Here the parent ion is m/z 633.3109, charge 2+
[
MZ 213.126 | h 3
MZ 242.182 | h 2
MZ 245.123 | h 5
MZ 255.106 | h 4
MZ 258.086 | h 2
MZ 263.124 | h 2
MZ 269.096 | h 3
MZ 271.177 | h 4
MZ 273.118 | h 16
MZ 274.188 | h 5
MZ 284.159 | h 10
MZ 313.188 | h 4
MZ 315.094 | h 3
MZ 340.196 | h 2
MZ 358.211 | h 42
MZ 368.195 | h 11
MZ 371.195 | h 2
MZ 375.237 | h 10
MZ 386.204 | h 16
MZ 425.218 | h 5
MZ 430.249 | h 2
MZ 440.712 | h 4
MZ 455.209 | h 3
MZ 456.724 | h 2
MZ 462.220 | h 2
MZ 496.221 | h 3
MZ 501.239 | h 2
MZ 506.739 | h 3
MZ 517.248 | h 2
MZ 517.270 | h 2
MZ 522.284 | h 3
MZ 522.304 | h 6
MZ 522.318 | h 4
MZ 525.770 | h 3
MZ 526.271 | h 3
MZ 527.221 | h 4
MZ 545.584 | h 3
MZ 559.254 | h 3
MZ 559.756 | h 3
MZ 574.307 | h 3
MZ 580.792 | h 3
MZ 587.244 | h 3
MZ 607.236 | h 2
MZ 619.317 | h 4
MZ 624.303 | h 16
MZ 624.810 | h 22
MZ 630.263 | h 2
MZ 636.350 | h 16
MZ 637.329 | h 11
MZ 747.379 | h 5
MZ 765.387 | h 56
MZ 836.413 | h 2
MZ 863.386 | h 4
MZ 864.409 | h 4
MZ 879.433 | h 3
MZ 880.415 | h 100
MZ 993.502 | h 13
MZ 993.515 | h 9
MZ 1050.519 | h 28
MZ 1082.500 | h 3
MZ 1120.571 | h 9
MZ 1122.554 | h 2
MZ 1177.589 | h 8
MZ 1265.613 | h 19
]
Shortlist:
1. SGAGLN[Deamidated]ENFTVR (confidence 99%)
Modified residues: deamidation on N6 | Mass error: +1.9 ppm | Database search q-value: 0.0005
Fragment assignments:
274.188: y2
375.237: y3
522.304: y4
636.350: y5
765.387: y6
880.415: y7
440.712: y7(2+)
993.502: y8
1050.519: y9
525.770: y9(2+)
273.118: b4
386.204: b5
501.239: b6
630.263: b7
358.211: y3-NH3
619.317: y5-NH3
747.379: y6-H2O
863.386: y7-NH3
517.248: y9-NH3(2+)
580.792: y11-H2O(2+)
255.106: b4-H2O
368.195: b5-H2O
245.123: a4
624.303: precursor-H2O(2+)
1265.613: precursor
526.271: y9(2+) M+1
624.810: precursor-H2O(2+) M+1

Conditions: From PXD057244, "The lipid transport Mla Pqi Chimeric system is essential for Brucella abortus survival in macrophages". The sample was taken from Brucella abortus. Conditions of this sample: material: cell lysate; extract: Strep-tag affinity pull-down of MpcA (MagStrep XT beads). Digestion: trypsin. Instrument = timsTOF Pro.